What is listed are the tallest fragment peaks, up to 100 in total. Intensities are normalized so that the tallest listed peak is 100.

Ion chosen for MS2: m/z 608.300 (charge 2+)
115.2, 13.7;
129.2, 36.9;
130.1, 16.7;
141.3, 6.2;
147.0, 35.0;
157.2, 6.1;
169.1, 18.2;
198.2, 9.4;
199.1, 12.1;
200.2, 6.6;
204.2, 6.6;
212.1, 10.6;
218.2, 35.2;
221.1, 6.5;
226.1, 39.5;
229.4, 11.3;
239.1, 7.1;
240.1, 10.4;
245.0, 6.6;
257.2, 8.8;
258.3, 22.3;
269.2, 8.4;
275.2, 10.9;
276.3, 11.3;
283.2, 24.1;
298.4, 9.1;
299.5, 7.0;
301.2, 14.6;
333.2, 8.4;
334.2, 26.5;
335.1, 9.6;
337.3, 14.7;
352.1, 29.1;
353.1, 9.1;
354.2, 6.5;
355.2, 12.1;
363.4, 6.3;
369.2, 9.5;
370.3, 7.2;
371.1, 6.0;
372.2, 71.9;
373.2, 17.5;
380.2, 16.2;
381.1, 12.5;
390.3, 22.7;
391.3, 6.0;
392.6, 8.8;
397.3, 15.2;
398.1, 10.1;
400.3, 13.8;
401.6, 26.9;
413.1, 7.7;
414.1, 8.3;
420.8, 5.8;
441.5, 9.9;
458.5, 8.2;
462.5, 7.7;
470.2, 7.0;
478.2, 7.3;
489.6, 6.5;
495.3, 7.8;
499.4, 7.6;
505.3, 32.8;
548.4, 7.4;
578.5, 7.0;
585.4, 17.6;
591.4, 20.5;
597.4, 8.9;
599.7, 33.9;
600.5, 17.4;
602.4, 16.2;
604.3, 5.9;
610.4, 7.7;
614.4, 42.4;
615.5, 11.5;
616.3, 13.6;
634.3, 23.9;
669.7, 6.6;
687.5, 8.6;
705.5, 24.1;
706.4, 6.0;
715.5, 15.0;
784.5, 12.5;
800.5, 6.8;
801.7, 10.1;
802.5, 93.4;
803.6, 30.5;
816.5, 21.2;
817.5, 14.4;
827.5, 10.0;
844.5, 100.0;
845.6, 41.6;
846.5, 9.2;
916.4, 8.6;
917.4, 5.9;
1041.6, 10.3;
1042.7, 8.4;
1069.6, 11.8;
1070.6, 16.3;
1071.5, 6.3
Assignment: RQDVDTEPQK
Match confidence: very strong
Formula: C49H82N16O20; Theoretical neutral mass: 1214.5891 Da; Backbone bonds with an ion: 7 of 9; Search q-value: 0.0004; Observed mass: 1214.585 Da; Order taken from the database: R1-D3
Identified fragments:
b7	844.5
y3 or a3	372.2
b5	614.4
b7 13C	845.6
a1	129.2
y1	147.0
parent-H2O++	599.7
y7	816.5
y5-NH3	585.4
y5	602.4
b6	715.5
y7 13C	817.5
b3	400.3
y3-NH3	355.2
b9	1069.6
b5 13C	615.5
y2	275.2
b7-NH3	827.5
b5-NH3	597.4
a2 or y2-H2O	257.2
b4	499.4

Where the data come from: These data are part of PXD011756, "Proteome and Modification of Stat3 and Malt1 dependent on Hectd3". The sample was sourced from Homo sapiens. Sample conditions: strain: HEK293T; material: cells; treatment: Xpress-Hectd3 co-transfection; bait: Flag-Stat3 with HA-ubiquitin; extract: anti-Flag immunoprecipitation. Digestion was done with trypsin. Note that the data were acquired on LTQ FT with HCD fragmentation. Fragment m/z values are accurate only to about 0.5.